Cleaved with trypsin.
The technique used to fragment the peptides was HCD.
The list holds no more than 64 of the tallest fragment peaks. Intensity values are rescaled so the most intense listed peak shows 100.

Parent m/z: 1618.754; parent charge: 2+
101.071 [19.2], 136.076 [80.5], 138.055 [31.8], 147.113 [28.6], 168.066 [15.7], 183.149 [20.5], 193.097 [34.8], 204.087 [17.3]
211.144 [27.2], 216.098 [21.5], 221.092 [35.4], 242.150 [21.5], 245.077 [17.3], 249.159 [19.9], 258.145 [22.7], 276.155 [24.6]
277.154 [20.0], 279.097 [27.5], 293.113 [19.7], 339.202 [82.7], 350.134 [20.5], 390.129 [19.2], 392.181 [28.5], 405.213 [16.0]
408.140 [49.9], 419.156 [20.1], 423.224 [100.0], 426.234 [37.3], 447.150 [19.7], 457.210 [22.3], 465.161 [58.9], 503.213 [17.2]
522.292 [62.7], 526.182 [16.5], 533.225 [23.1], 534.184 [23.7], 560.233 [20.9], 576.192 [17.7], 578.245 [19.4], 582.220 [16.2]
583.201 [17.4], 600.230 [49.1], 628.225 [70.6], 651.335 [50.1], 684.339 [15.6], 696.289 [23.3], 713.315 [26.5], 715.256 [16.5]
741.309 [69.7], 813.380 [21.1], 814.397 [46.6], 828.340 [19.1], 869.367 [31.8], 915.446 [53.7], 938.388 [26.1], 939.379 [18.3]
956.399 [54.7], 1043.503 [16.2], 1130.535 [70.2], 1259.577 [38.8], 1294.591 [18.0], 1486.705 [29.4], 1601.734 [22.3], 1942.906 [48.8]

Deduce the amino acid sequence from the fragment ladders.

The neutral mass calculated from the precursor m/z 1618.754 and charge 2+ is 3235.493 Da.

y ions: C-terminus first, starting mass water plus a proton (19.018):
y1 147.113: +128.095 = K
y2 276.155: +129.042 = E
y3 423.224: +147.069 = F
y4 522.292: +99.068 = V
y5 651.335: +129.043 = E
y6 814.397: +163.062 = Y
y7 915.446: +101.049 = T
y8 1043.503: +128.057 = Q
y9 1130.535: +87.032 = S
y10 1259.577: +129.042 = E
y12 1486.705: +227.128 = maybe A + R, or L/I + N, or Q + V; order not shown
y13 1601.734: +115.029 = D
y? 1942.906: +341.172 = a gap that this step does not resolve
From the last y ion to the intact peptide (MH+): 1293.59 = a gap that this step does not resolve

Beginning at a proton (1.007), read the b ions from the N-terminus:
b2 221.092: +220.085 = maybe G + Y; order not shown
b3 350.134: +129.042 = E
b4 465.161: +115.027 = D
b5 628.225: +163.064 = Y
b6 741.309: +113.084 = L/I
b7 869.367: +128.058 = Q
b8 956.399: +87.032 = S
b? 1294.591: +338.192 = a gap that this step does not resolve

Together the steps give [gap 220.085]EDYLQS[gap 338.192][gap 341.172]D[gap 227.128]ESQTYEVFEK, with each open stretch written as its mass. Leu and Ile weigh the same, so both are written L.

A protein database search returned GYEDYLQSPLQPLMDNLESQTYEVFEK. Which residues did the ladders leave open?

220.085: GY, 220.085 by calculation
338.192: PLQ, 338.195 by calculation
341.172: PLM, 341.177 by calculation
227.128: NL, 227.127 by calculation
Total: 3235.491 Da calculated, 3235.493 Da from the precursor.

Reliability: 99%
Interpreted peaks: 147.113 y1 | 276.155 y2 | 423.224 y3 | 522.292 y4 | 651.335 y5 | 814.397 y6 | 915.446 y7 | 1043.503 y8 | 1130.535 y9 | 1259.577 y10 | 1486.705 y12 | 1601.734 y13 | 1942.906 y16 | 221.092 b2 | 350.134 b3 | 465.161 b4 | 628.225 b5 | 741.309 b6 | 869.367 b7 | 956.399 b8 | 1294.591 b11 | 258.145 y2-H2O | 405.213 y3-H2O | 447.150 b4-H2O | 938.388 b8-H2O | 939.379 b8-NH3 | 193.097 a2 | 600.230 a5 | 713.315 a6 | 183.149 int(PL-CO) | 211.144 int(PL) | 216.098 int(QS) | 242.150 int(LQ) | 245.077 int(ED) | 249.159 int(YL-CO) | 277.154 int(YL) | 279.097 int(DY) | 293.113 int(YE) | 339.202 int(PLQ) | 390.129 int(YED-H2O) | 392.181 int(DYL) | 408.140 int(YED) | 426.234 int(LQSP) | 457.210 int(PLMD) | 684.339 int(PLMDNL) | 101.071 immonium Q | 136.076 immonium Y